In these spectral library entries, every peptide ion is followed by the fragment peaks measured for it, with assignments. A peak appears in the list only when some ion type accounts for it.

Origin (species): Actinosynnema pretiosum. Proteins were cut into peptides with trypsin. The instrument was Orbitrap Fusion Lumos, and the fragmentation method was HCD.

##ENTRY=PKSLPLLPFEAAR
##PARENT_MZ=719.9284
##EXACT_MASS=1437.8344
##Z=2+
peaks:
158.092; 161 = y1-NH3 | 175.119; 630 = y1 | 229.130; 99 = y2-NH3 | 300.165; 89 = y3-NH3 | 317.192; 463 = y3
324.227; 199 = internal-LPL | 374.170; 528 = internal-PFE | 408.269; 137 = b4-H2O | 426.278; 1000 = b4 | 445.207; 321 = internal-PFEA
516.245; 116 = internal-PFEAA | 523.330; 135 = b5 | 636.414; 734 = b6 | 673.329; 292 = y6-NH3 | 690.355; 564 = y6
711.424; 79 = precursor-NH3^2+ | 749.499; 757 = b7 | 803.441; 144 = y7 | 916.523; 95 = y8 | 1013.575; 900 = y9
1126.667; 137 = y10 | 1213.706; 102 = y11
END
Confidence: high, 90%